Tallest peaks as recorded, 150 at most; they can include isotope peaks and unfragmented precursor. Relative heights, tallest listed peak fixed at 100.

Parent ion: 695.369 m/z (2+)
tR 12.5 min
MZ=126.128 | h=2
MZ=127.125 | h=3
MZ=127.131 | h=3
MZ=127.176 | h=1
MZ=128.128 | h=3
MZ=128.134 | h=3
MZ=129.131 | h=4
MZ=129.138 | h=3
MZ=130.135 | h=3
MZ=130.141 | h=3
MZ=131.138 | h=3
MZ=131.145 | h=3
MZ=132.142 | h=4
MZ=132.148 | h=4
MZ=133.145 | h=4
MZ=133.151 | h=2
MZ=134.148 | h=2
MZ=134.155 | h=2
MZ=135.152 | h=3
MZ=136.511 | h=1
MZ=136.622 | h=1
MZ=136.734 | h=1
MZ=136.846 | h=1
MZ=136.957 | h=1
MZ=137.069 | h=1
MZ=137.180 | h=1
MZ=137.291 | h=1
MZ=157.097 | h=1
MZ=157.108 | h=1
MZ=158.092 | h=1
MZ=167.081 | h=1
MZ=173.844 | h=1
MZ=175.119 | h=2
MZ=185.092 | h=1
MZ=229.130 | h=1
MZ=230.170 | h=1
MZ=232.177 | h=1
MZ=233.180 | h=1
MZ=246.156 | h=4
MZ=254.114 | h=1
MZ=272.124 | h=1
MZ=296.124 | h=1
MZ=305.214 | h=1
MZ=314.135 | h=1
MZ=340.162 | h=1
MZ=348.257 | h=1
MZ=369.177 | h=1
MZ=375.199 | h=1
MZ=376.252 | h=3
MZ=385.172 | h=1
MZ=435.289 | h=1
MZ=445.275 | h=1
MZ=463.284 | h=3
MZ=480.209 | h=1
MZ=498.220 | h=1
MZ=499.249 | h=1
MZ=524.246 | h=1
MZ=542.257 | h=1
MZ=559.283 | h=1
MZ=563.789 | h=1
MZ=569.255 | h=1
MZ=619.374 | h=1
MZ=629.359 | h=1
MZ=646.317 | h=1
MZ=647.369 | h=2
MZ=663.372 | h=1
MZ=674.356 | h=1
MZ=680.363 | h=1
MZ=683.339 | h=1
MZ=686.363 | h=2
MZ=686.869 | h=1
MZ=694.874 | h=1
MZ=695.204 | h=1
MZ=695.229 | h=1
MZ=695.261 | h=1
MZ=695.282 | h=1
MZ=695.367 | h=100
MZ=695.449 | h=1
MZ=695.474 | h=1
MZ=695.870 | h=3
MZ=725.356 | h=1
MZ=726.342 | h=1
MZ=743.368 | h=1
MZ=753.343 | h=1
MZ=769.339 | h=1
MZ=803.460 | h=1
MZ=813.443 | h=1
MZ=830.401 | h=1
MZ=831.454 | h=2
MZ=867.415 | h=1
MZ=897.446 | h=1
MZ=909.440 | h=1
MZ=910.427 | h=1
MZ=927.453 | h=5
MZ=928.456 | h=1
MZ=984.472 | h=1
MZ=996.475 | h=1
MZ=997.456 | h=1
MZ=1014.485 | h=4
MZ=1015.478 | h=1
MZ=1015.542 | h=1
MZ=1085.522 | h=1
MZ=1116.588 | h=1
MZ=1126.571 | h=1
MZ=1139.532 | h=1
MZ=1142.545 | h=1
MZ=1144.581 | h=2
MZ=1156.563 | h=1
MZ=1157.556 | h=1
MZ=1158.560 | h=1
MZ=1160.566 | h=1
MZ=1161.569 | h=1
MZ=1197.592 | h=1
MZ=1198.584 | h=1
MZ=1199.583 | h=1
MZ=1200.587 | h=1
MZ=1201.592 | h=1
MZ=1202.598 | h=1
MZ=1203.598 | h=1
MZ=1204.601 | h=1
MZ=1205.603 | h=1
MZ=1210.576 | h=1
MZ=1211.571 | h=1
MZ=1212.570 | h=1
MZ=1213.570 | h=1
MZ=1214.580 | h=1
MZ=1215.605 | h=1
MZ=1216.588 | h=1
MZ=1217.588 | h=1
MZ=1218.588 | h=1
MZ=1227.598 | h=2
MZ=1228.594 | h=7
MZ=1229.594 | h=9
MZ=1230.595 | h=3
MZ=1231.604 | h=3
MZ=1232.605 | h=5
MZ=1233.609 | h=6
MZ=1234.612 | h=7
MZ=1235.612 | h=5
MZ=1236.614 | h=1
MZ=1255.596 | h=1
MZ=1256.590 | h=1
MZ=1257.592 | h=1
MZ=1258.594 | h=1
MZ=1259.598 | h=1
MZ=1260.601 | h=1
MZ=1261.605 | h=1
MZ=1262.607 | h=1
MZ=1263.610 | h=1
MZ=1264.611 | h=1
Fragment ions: {"126.128": "reporter", "127.125": "reporter", "127.131": "reporter", "128.128": "reporter", "128.134": "reporter", "129.131": "reporter", "129.138": "reporter", "130.135": "reporter", "130.141": "reporter", "131.138": "reporter", "131.145": "reporter", "132.142": "reporter", "132.148": "reporter", "133.145": "reporter", "133.151": "reporter", "134.148": "reporter", "134.155": "reporter", "135.152": "reporter", "157.097": "internal SP-CO", "157.108": "y1-H2O", "158.092": "y1-NH3", "167.081": "internal SP-H2O", "175.119": "y1", "185.092": "internal SP", "229.130": "y2-NH3", "246.156": "y2", "254.114": "internal SPS-H2O", "272.124": "internal SPS", "296.124": "internal PSE-H2O", "305.214": "whole tag", "314.135": "internal PSE", "348.257": "a1", "369.177": "internal SPSP", "375.199": "y3", "376.252": "b1", "385.172": "internal PSEA", "435.289": "a2", "445.275": "b2-H2O", "463.284": "b2", "498.220": "internal PSPSE", "542.257": "y5-NH3", "559.283": "y5", "569.255": "internal PSPSEA", "619.374": "a4", "629.359": "b4-H2O", "646.317": "y6", "647.369": "b4", "686.363": "parent-H2O++", "686.869": "parent-H2O++ isotope", "695.367": "parent++", "695.870": "parent++ isotope", "725.356": "y7-H2O", "726.342": "y7-NH3", "743.368": "y7", "803.460": "a6", "813.443": "b6-H2O", "830.401": "y8", "831.454": "b6", "909.440": "y9-H2O", "910.427": "y9-NH3", "927.453": "y9", "928.456": "y9 isotope", "996.475": "y10-H2O", "997.456": "y10-NH3", "1014.485": "y10", "1015.542": "b8", "1116.588": "a9", "1126.571": "b9-H2O", "1144.581": "b9"}
Top hit: (+304.21)-ASPSPSPSEAR, near certain, 99%
Mods: a TMTpro tag on the N-terminus
Monoisotopic mass: 1388.7220 Da
Share of listed intensity explained: 74%
Cleavages seen: 9 of 10
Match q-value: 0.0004
Protein match: Proline-rich transmembrane protein 2 (Prrt2, E9PUL5)
Position in protein: 97-107
Neutral mass: 1388.723 Da
Order not shown by the fragments: P7-S8

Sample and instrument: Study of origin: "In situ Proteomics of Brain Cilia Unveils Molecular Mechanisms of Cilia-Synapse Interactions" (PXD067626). Taxonomy: Mus musculus. Conditions of this sample: extract: streptavidin-enriched biotinylated proteins; fraction: fraction 2. Digested with trypsin. Fragmentation was done with HCD.